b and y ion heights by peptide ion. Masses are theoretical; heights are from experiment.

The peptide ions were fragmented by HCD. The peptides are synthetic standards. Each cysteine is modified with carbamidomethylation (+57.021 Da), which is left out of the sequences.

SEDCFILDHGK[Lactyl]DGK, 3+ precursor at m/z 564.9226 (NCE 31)
217.082/100 <b2>
147.113/65 <y1>
204.134/54 <y2>
828.385/36 <y7>
941.469/33 <y8>
471.238/32 <y8²⁺>
576.299/30 <y5>
601.314/28 <y10²⁺>
357.182/26 <y6²⁺>
713.358/25 <y6>
527.780/24 <y9²⁺>
1054.553/22 <y9>
414.696/13 <y7²⁺>
519.277/12 <y4>
319.161/11 <y3>
1201.621/8 <y10>
1117.462/5 <b9>
587.745/2 <b10²⁺>
745.317/1 <b12²⁺>

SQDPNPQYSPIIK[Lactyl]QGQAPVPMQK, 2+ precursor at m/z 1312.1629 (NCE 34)
503.265/100 <y4>
699.386/35 <y6>
1283.678/21 <y11>
1606.899/18 <y14>
770.423/17 <y7>
331.125/15 <b3>
955.503/15 <y9>
275.171/13 <y2>
1396.762/11 <y12>
1083.562/10 <y10>
1693.931/10 <y15>
930.395/9 <b8>
1041.556/8 <y18²⁺>
1856.994/6 <y16>
406.212/5 <y3>
639.273/5 <b6>
542.221/5 <b5>

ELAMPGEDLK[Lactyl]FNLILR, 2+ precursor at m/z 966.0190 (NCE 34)
1486.826/100 <y12>
243.134/49 <b2>
314.171/43 <b3>
1088.683/33 <y8>
775.482/30 <y6>
288.203/22 <y2>
975.599/22 <y7>
1389.774/21 <y11>
175.119/21 <y1>
628.414/18 <y5>
1203.710/17 <y9>
743.917/13 <y12²⁺>
401.287/12 <y3>
514.371/11 <y4>

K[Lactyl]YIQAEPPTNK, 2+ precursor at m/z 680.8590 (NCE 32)
556.309/100 <y5>
364.187/57 <b2>
147.113/15 <y1>
756.389/15 <y7>
477.271/14 <b3>
884.447/10 <y8>
459.256/9 <y4>
261.156/8 <y2>
1160.595/6 <y10>
685.352/5 <y6>
605.329/3 <b4>
403.208/3 <b6²⁺>
805.409/2 <b6>
676.366/1 <b5>
500.261/1 <b8²⁺>
607.806/1 <b10²⁺>

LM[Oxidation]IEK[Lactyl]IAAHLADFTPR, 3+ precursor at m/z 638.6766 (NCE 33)
175.119/100 <y1>
261.127/91 <b2>
956.495/75 <y8>
827.452/70 <y14²⁺>
1098.569/68 <y10>
520.288/67 <y4>
819.436/67 <y7>
272.172/50 <y2>
771.405/50 <b13²⁺>
1027.532/49 <y9>
706.352/37 <y6>
770.910/29 <y13²⁺>
1211.653/27 <y11>
606.330/26 <y11²⁺>

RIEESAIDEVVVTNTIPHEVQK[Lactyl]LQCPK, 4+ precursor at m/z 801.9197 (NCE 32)
1043.500/100 <b9>
799.431/42 <b7>
686.347/41 <b6>
914.458/39 <b8>
571.788/38 <b10²⁺>
1142.569/34 <b10>
933.994/32 <b17²⁺>
244.166/23 <y2>
1241.637/21 <b11>
528.278/17 <b4>
522.254/17 <b9²⁺>
147.113/15 <y1>
400.219/15 <b7²⁺>
621.322/14 <b11²⁺>
934.494/10 <b24³⁺>
721.380/7 <b13²⁺>
670.856/7 <b12²⁺>
718.372/6 <y11²⁺>
457.733/6 <b8²⁺>
401.213/5 <y9³⁺>
1072.582/4 <y8>
854.113/3 <b22³⁺>
885.468/3 <b16²⁺>
1146.107/2 <y19²⁺>
669.845/2 <y10²⁺>
404.196/2 <y3>
358.199/2 <y8³⁺>
764.407/2 <y19³⁺>
1180.608/1 <b21²⁺>
270.192/1 <b2>
1340.706/1 <b12>
655.347/1 <y16³⁺>
266.631/1 <y4²⁺>
932.983/1 <y15²⁺>
721.393/1 <y18³⁺>
774.914/1 <y12²⁺>

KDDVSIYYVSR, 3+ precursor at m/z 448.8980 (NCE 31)
524.283/100 <y4>
361.219/67 <y3>
687.346/50 <y5>
658.341/35 <b6>
175.119/33 <y1>
262.151/26 <y2>
545.257/23 <b5>
821.404/15 <b7>
244.129/9 <b2>
359.156/8 <b3>
458.225/6 <b4>
262.645/6 <y4²⁺>
492.737/2 <b8²⁺>
800.430/2 <y6>
273.132/2 <b5²⁺>
542.271/1 <b9²⁺>
181.113/1 <y3²⁺>
984.467/1 <b8>

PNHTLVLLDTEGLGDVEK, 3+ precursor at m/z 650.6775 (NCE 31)
717.378/100 <y7>
662.362/75 <b6>
563.294/68 <b5>
147.113/67 <y1>
547.272/62 <y5>
775.446/58 <b7>
1062.495/42 <y10>
947.468/37 <y9>
375.224/34 <y3>
846.420/32 <y8>
660.356/23 <y6>
276.155/23 <y2>
450.210/19 <b4>
888.530/17 <b8>
282.150/16 <b5²⁺>
388.227/13 <b7²⁺>
490.251/13 <y4>
502.282/13 <b9²⁺>
349.162/13 <b3>
1003.557/11 <b9>
331.685/11 <b6²⁺>
359.193/7 <y7²⁺>
694.369/6 <y13²⁺>
1175.579/6 <y11>
801.435/5 <y15²⁺>
212.103/5 <b2>
617.327/5 <b11²⁺>
702.380/5 <b13²⁺>
552.806/4 <b10²⁺>
444.769/4 <b8²⁺>
1104.605/3 <b10>
1288.663/3 <y12>
788.404/3 <b15²⁺>
645.838/2 <b12²⁺>
1387.731/2 <y13>
1403.753/2 <b13>
869.965/2 <y16²⁺>
837.938/1 <b16²⁺>
1290.669/1 <b12>
188.116/1 <y3²⁺>

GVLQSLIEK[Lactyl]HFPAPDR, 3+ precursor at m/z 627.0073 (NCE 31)
555.289/100 <y5>
157.097/76 <b2>
702.357/56 <y6>
175.119/40 <y1>
840.483/29 <b8>
270.181/25 <b3>
741.391/24 <y12²⁺>
641.333/22 <y10²⁺>
1168.575/21 <y9>
584.791/18 <y9²⁺>
387.199/17 <y3>
1040.599/15 <b9>
520.270/12 <y8²⁺>
805.420/10 <y13²⁺>
697.875/8 <y11²⁺>
839.416/7 <y7>
861.962/5 <y14²⁺>
911.497/2 <y15²⁺>
1039.532/2 <y8>

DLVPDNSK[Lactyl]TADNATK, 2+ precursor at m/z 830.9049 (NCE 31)
229.118/100 <b2>
667.315/53 <y12²⁺>
1333.623/35 <y12>
147.113/26 <y1>
248.160/15 <y2>
773.391/15 <y14²⁺>
619.305/15 <y6>
1007.500/13 <y9>
433.241/9 <y4>
328.187/9 <b3>
920.468/9 <y8>
548.267/9 <y5>
1121.543/9 <y10>
720.352/7 <y7>
319.198/2 <y3>